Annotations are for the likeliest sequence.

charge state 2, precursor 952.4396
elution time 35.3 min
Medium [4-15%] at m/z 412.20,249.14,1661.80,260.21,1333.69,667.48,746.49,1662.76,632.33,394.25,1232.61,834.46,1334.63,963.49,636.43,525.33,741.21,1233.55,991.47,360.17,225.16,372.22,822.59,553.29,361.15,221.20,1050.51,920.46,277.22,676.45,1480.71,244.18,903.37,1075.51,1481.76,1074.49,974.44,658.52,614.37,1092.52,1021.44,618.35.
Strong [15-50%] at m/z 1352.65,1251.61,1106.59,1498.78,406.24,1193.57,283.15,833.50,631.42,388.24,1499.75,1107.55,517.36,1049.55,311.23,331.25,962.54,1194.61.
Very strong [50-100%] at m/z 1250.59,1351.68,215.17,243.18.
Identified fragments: 260.21 (y(2)); 331.25 (y(3)); 517.36 (y(4)); 631.42 (y(5)); 746.49 (y(6)); 833.50 (y(7)); 962.54 (y(8)); 1049.55 (y(9)); 1106.59 (y(10)); 1193.57 (y(11)); 1250.59 (y(12)); 1351.68 (y(13)); 676.45 (y(13)²⁺); 1498.78 (y(14)); 1661.80 (y(15)); 243.18 (b(2)); 406.24 (b(3)); 553.29 (b(4)); 614.37 (y(5)-NH3); 1232.61 (y(12)-H2O); 1333.69 (y(13)-H2O); 667.48 (y(13)-H2O²⁺); 1480.71 (y(14)-H2O); 822.59 (y(15)-H2O²⁺); 225.16 (b(2)-H2O); 388.24 (b(3)-H2O); 636.43 (b(5)-H2O); 215.17 (a(2)); 632.33 (y(5) iso1); 834.46 (y(7) iso1); 963.49 (y(8) iso1); 1050.51 (y(9) iso1); 1107.55 (y(10) iso1); 1194.61 (y(11) iso1); 1251.61 (y(12) iso1); 1352.65 (y(13) iso1); 1499.75 (y(14) iso1); 1662.76 (y(15) iso1)
Rank 1: EIYFTGSGSESDNWAIK (confident, 99%)
Modifications: none | Elemental formula: C85H122N20O30 | Theoretical neutral mass: 1902.8636 Da | Bond coverage: 14 of 16 | Measured neutral mass: 1902.865 Da

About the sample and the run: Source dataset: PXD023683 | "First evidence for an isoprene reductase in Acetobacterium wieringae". Conditions of this sample: organism: enrichment culture (Acetobacterium wieringae and Comamonas sp.); material: cells; medium: H2/bicarbonate minimal medium; treatment: isoprene; time: 10 days. Enzymatic digestion was performed using trypsin. Acquisition details: instrument Orbitrap Fusion Lumos, fragmentation HCD. Fragment m/z values are accurate only to about 0.5.